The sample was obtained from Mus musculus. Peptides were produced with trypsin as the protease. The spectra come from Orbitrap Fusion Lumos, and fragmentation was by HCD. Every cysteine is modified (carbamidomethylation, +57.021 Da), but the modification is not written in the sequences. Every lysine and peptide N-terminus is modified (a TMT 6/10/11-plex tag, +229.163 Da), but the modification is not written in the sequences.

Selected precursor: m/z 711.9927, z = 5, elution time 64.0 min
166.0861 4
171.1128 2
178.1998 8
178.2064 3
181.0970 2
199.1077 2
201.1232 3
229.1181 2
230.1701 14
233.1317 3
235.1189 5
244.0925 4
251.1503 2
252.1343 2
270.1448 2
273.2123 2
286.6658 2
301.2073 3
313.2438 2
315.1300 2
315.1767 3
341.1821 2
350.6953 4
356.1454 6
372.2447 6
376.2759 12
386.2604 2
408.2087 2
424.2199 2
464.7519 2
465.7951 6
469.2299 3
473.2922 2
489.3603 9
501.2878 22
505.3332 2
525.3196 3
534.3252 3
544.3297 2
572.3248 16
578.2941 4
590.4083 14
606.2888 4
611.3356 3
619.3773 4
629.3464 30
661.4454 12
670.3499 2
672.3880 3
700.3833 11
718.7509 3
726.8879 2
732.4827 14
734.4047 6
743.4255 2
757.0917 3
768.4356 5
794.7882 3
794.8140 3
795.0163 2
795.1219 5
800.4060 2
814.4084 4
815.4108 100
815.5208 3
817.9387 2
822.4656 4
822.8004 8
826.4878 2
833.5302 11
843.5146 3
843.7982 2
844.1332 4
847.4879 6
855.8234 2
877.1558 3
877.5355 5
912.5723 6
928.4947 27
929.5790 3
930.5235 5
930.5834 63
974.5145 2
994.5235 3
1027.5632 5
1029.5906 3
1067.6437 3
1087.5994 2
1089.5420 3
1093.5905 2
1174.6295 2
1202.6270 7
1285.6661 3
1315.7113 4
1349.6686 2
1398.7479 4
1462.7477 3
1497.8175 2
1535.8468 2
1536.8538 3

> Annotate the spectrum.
[(171.1128, "internal PT-CO"), (181.0970, "internal PT-H2O"), (199.1077, "internal PT"), (201.1232, "internal DL-CO"), (229.1181, "internal DL"), (230.1701, "cleaved tag"), (235.1189, "internal HP"), (244.0925, "internal GAD"), (251.1503, "internal LH"), (252.1343, "internal PTA-H2O"), (270.1448, "internal PTA"), (273.2123, "a1"), (301.2073, "b1"), (315.1300, "internal AGAD"), (341.1821, "internal PTAA"), (356.1454, "internal PEE"), (372.2447, "b2"), (376.2759, "y1"), (465.7951, "y7++"), (469.2299, "internal PEEL"), (473.2922, "a3"), (489.3603, "y2"), (501.2878, "b3"), (505.3332, "internal FK"), (525.3196, "y8-H2O++"), (534.3252, "y8++"), (544.3297, "a4"), (572.3248, "b4"), (590.4083, "y3"), (606.2888, "internal PEELH"), (611.3356, "b5-H2O"), (619.3773, "internal NFK"), (629.3464, "b5"), (661.4454, "y4"), (672.3880, "a6"), (700.3833, "b6"), (718.7509, "y15+++"), (732.4827, "y5"), (734.4047, "internal DNFK"), (757.0917, "y16+++"), (768.4356, "y12++"), (794.7882, "y17+++"), (795.1219, "y17+++ M+1"), (815.4108, "b7"), (815.5208, "y6-H2O"), (833.5302, "y6"), (843.7982, "y18+++"), (844.1332, "y18+++ M+1"), (912.5723, "y7-H2O"), (928.4947, "b8"), (930.5834, "y7"), (1027.5632, "b9"), (1067.6437, "y8")]

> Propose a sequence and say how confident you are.
AAEAGADLVM[+15.9949]LDNFKPEELHPTAATLK [near certain, 99%]

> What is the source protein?
Nicotinate-nucleotide pyrophosphorylase [carboxylating] (Qprt, Q91X91), residues 211 to 237.